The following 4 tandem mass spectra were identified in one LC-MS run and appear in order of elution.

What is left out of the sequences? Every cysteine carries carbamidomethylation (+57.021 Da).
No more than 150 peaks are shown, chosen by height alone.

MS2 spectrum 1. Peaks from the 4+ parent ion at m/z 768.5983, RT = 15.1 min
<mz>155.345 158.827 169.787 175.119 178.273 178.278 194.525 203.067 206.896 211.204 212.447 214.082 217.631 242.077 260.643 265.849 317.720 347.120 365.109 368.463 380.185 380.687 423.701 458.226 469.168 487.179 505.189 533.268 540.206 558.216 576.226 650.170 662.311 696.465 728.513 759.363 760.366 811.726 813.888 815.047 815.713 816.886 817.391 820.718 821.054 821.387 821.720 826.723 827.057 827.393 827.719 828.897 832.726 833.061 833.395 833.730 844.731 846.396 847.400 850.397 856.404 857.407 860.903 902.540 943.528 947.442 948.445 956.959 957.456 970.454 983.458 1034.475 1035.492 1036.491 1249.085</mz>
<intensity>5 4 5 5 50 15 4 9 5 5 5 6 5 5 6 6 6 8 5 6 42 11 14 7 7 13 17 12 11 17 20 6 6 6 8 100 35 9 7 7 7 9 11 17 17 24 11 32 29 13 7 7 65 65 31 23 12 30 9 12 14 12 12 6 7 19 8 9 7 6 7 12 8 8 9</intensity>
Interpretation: DSGSSAAPGNGTSAM(ox)ATRSITTSTSPEQTER (90%)
Source protein: DNA replication licensing factor MCM6 (MCM6, P53091)
Residues: 231-261
Assigned peaks:
* 175.119 = y1
* 203.067 = b2
* 242.077 = b3-H2O
* 347.120 = b4
* 380.185 = y6++
* 380.687 = y6++ 13C
* 423.701 = y7++
* 487.179 = b6-H2O
* 505.189 = b6
* 533.268 = y4
* 558.216 = b7-H2O
* 576.226 = b7
* 662.311 = y5
* 759.363 = y6
* 760.366 = y6 13C
* 832.726 = y24+++
* 833.061 = y24+++ 13C
* 833.395 = y24+++ 13C2
* 833.730 = y24+++ 13C3
* 846.396 = y7
* 847.400 = y7 13C
* 856.404 = y25+++
* 947.442 = y8
* 948.445 = y8 13C
* 983.458 = y18-NH3++
* 1034.475 = y9
* 1035.492 = y19++

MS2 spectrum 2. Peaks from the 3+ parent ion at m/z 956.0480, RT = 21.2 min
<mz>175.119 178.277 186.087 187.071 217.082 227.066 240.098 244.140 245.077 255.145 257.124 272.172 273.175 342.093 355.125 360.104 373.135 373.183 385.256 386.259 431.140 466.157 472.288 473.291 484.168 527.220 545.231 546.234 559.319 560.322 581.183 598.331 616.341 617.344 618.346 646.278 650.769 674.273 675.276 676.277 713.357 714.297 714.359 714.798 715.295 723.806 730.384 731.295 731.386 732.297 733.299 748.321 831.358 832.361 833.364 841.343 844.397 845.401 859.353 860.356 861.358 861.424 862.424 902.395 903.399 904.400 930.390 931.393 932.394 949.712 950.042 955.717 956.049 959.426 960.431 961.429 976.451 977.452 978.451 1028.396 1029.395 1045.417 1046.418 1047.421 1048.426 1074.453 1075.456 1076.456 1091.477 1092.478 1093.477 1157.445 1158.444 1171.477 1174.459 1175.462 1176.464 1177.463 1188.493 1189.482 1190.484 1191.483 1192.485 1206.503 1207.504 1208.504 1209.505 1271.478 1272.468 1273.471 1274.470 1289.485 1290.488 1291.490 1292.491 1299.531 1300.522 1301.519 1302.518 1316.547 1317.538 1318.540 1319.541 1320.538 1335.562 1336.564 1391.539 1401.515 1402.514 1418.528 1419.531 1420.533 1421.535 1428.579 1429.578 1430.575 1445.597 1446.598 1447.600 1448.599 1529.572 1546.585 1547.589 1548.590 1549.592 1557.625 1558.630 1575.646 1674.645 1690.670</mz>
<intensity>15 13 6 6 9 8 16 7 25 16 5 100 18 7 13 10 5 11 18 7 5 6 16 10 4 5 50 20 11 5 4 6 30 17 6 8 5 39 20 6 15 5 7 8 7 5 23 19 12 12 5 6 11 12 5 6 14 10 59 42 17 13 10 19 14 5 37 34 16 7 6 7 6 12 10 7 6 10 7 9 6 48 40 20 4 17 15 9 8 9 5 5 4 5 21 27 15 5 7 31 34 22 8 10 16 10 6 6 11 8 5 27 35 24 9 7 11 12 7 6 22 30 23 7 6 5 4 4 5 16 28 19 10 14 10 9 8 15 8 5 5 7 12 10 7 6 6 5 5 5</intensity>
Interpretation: RSEGDEGQADDDEQQDDDMNGSSLPR (98%)
Source protein: DNA replication licensing factor MCM6 (MCM6, A6ZTY8)
Residues: 205-230
Assigned peaks:
* 175.119 = y1
* 186.087 = GQ internal
* 187.071 = EG internal
* 217.082 = SE internal
* 227.066 = DE-H2O internal
* 244.140 = b2
* 245.077 = DE internal
* 255.145 = y2-NH3
* 257.124 = QQ internal
* 272.172 = y2
* 273.175 = y2 13C
* 342.093 = DDE-H2O internal
* 355.125 = DEQ-H2O internal
* 360.104 = DDE internal
* 373.135 = DEQ internal
* 373.183 = b3
* 385.256 = y3
* 386.259 = y3 13C
* 431.140 = EGDE internal
* 472.288 = y4
* 473.291 = y4 13C
* 527.220 = b5-H2O
* 545.231 = b5
* 546.234 = b5 13C
* 559.319 = y5
* 560.322 = y5 13C
* 598.331 = y6-H2O
* 616.341 = y6
* 617.344 = y6 13C
* 618.346 = y6 13C2
* 646.278 = a6
* 674.273 = b6
* 675.276 = b6 13C
* 676.277 = b6 13C2
* 713.357 = y7-NH3
* 714.359 = y7-NH3 13C
* 730.384 = y7
* 731.295 = b7
* 731.386 = y7 13C
* 732.297 = b7 13C
* 733.299 = b7 13C2
* 831.358 = a8
* 841.343 = b8-H2O
* 844.397 = y8-NH3
* 845.401 = y8-NH3 13C
* 859.353 = b8
* 860.356 = b8 13C
* 861.358 = b8 13C2
* 861.424 = y8
* 862.424 = y8 13C
* 902.395 = a9
* 903.399 = a9 13C
* 904.400 = a9 13C2
* 930.390 = b9
* 931.393 = b9 13C
* 932.394 = b9 13C2
* 956.049 = parent+++
* 959.426 = y9-NH3
* 960.431 = y9-NH3 13C
* 961.429 = y9-NH3 13C2
* 976.451 = y9
* 1028.396 = b10-NH3
* 1029.395 = b10-NH3 13C
* 1045.417 = b10
* 1046.418 = b10 13C
* 1047.421 = b10 13C2
* 1048.426 = b10 13C3
* 1074.453 = y10-NH3
* 1075.456 = y10-NH3 13C
* 1076.456 = y10-NH3 13C2
* 1091.477 = y10
* 1092.478 = y10 13C
* 1093.477 = y10 13C2
* 1188.493 = y11-H2O
* 1189.482 = y11-NH3
* 1190.484 = y11-NH3 13C
* 1191.483 = y11-NH3 13C2
* 1192.485 = y11-NH3 13C3
* 1206.503 = y11
* 1316.547 = y12-H2O
* 1317.538 = y12-NH3
* 1318.540 = y12-NH3 13C
* 1319.541 = y12-NH3 13C2
* 1320.538 = y12-NH3 13C3
* 1445.597 = y13-NH3

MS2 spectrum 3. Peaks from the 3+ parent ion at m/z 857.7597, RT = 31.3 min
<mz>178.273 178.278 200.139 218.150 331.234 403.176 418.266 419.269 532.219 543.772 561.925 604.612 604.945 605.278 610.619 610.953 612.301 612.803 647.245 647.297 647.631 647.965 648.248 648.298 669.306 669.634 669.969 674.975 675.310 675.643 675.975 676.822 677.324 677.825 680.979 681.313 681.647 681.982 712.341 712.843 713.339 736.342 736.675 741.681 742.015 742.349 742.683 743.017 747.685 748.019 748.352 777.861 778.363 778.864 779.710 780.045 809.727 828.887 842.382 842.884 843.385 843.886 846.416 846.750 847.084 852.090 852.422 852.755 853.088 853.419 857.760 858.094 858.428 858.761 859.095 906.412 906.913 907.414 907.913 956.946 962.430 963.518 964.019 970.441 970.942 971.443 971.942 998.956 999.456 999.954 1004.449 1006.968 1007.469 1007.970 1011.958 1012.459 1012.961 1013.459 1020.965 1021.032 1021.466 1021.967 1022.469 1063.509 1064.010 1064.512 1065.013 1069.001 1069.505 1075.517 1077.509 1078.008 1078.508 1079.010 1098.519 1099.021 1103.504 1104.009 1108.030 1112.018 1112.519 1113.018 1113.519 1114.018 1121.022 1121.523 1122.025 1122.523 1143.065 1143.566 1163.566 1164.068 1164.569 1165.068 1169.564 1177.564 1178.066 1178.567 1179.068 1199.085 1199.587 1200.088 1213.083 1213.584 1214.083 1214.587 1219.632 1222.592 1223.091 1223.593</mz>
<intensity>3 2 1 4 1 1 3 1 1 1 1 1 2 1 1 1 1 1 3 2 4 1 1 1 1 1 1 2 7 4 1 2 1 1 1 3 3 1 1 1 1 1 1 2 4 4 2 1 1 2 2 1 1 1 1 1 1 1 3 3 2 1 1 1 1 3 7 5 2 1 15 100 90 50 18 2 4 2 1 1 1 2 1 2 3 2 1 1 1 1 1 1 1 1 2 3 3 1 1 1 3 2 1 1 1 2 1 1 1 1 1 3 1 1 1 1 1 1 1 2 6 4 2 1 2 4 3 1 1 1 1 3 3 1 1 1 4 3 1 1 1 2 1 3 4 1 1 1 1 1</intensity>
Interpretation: MRDEDRVAIHEAMEQQTISIAK (98%)
Source protein: Minichromosome maintenance protein 5 (MCM5, P29496)
Residues: 485-506
Assigned peaks:
* 200.139 = y2-H2O
* 218.150 = y2
* 331.234 = y3
* 403.176 = b3
* 418.266 = y4
* 419.269 = y4 13C
* 532.219 = b4
* 543.772 = b9++
* 612.301 = b10++
* 612.803 = b10++ 13C
* 647.245 = b5
* 676.822 = b11++
* 677.324 = b11++ 13C
* 677.825 = b11++ 13C2
* 712.341 = b12++
* 712.843 = b12++ 13C
* 713.339 = b12++ 13C2
* 777.861 = b13++
* 778.363 = b13++ 13C
* 778.864 = b13++ 13C2
* 842.382 = b14++
* 842.884 = b14++ 13C
* 843.385 = b14++ 13C2
* 843.886 = b14++ 13C3
* 852.090 = parent-NH3+++
* 852.422 = parent-NH3+++ 13C
* 852.755 = parent-NH3+++ 13C2
* 853.088 = parent-NH3+++ 13C3
* 857.760 = parent+++
* 906.412 = b15++
* 906.913 = b15++ 13C
* 907.414 = b15++ 13C2
* 907.913 = b15++ 13C3
* 970.441 = b16++
* 970.942 = b16++ 13C
* 971.443 = b16++ 13C2
* 971.942 = b16++ 13C3
* 1011.958 = b17-H2O++
* 1012.459 = b17-H2O++ 13C
* 1012.961 = b17-H2O++ 13C2
* 1013.459 = b17-H2O++ 13C3
* 1020.965 = b17++
* 1069.001 = b18-NH3++
* 1069.505 = b18-NH3++ 13C
* 1077.509 = b18++
* 1112.018 = b19-H2O++
* 1112.519 = b19-NH3++
* 1113.018 = b19-NH3++ 13C
* 1113.519 = b19-NH3++ 13C2
* 1114.018 = b19-NH3++ 13C3
* 1121.022 = b19++
* 1121.523 = b19++ 13C
* 1122.025 = b19++ 13C2
* 1122.523 = b19++ 13C3
* 1177.564 = b20++
* 1213.083 = b21++
* 1219.632 = y11

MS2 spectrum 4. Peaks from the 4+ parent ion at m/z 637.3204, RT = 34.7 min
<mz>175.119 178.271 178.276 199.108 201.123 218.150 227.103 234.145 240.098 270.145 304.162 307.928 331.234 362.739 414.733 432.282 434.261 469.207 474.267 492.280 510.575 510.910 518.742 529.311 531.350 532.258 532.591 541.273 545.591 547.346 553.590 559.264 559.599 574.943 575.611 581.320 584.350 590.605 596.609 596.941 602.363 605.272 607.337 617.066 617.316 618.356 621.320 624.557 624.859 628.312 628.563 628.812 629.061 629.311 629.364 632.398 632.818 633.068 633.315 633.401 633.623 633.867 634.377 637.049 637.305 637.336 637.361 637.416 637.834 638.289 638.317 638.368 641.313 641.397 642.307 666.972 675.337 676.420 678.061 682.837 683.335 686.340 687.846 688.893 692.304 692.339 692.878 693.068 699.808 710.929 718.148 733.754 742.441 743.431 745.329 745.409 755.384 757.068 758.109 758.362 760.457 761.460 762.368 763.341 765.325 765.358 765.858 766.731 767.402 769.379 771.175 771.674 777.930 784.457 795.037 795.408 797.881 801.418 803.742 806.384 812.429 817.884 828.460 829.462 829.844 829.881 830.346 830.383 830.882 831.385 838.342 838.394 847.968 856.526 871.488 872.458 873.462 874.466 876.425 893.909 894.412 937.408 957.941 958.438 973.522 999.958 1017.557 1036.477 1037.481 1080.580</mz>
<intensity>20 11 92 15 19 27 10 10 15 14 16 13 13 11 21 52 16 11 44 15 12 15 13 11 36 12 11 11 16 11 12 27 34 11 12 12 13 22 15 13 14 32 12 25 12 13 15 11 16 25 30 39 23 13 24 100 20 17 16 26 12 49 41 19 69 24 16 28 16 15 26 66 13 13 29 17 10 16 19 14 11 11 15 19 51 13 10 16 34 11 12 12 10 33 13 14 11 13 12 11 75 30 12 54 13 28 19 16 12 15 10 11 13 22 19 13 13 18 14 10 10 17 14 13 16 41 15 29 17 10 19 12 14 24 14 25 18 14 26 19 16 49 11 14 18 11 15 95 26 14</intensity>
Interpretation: M(ox)TDVDRVAIHEVM(ox)EQQTVTIAK (90%)
Source protein: DNA replication licensing factor MCM3 (MCM3, P24279)
Residues: 478-499
Assigned peaks:
* 201.123 = y2-NH3
* 218.150 = y2
* 331.234 = y3
* 432.282 = y4
* 510.575 = b13+++
* 510.910 = b13+++ 13C
* 531.350 = y5
* 553.590 = b14+++
* 621.320 = parent-CH4SO++++
* 632.398 = y6
* 632.818 = parent-H2O++++
* 633.068 = parent-NH3++++
* 633.315 = parent-NH3++++ 13C
* 642.307 = b11++
* 682.837 = b12-H2O++
* 683.335 = b12-H2O++ 13C
* 687.846 = y12-H2O++
* 742.441 = y7-H2O
* 743.431 = y7-NH3
* 760.457 = y7
* 761.460 = y7 13C
* 765.358 = b13++
* 765.858 = b13++ 13C
* 766.731 = y20+++
* 829.881 = b14++
* 830.383 = b14++ 13C
* 830.882 = b14++ 13C2
* 831.385 = b14++ 13C3
* 871.488 = y8-NH3
* 893.909 = b15++
* 894.412 = b15++ 13C
* 957.941 = b16++
* 958.438 = b16++ 13C
* 1017.557 = y9

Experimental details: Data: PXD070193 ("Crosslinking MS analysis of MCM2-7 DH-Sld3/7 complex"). The material is from Saccharomyces cerevisiae. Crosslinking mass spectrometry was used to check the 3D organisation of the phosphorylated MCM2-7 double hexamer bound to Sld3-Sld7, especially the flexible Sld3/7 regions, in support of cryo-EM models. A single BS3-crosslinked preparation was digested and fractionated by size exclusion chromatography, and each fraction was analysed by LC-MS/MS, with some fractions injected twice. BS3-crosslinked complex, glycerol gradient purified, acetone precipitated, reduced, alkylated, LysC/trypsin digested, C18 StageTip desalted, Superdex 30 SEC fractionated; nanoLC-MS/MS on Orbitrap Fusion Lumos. The sample: run type: fraction series; material: purified MCM2-7 double hexamer-Sld3/Sld7 protein complex; treatment: BS3 crosslinking; dose: 5 mM BS3; extract: tryptic peptides, size exclusion enriched crosslinked peptides; fraction: SEC fraction 8. The enzyme used for digestion was trypsin. Data were collected on Orbitrap Fusion Lumos.